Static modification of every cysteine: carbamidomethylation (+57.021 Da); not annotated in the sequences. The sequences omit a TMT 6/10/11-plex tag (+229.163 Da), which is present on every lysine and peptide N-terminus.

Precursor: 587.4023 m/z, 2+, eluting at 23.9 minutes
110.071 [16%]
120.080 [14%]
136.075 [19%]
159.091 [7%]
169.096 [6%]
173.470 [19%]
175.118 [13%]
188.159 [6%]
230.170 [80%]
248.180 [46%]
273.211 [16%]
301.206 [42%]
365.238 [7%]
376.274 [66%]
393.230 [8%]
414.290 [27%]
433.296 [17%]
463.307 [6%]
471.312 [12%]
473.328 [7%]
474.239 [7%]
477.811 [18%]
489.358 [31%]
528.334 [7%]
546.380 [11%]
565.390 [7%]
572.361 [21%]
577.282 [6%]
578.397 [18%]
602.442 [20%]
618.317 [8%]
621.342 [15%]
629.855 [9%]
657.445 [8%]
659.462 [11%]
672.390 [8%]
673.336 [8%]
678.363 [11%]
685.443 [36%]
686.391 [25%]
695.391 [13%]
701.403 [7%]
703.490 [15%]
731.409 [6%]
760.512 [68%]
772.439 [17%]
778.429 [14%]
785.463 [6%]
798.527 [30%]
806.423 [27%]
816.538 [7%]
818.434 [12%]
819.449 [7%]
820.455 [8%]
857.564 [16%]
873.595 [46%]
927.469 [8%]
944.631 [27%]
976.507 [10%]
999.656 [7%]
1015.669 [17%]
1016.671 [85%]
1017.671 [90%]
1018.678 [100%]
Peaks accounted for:
376.274  y1
489.358  y2
602.442  y3
703.490  y4
760.512  y5
873.595  y6
301.206  b1
414.290  b2
471.312  b3
572.361  b4
685.443  b5
798.527  b6
273.211  a1
657.445  a5
578.397  parent-H2O(2+)
230.170  cleaved tag
Best hit: ALGTLIK
Confidence: 99%
Modified residues: only the fixed ones
Elemental formula: C49[13C]8H102N10[15N]2O13
Precursor error: +0.2 ppm
Share of listed intensity explained: 39%
Bonds covered: 6 of 6
Source protein: Ribosomal protein L19 (CTHT_0047080, G0S9T3)
Position in protein: 2350-2356
Species: Chaetomium thermophilum

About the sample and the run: The biological material was derived from Thermochaetoides thermophila. The digestion used trypsin. The spectra come from Q Exactive Plus, and fragmentation was by HCD.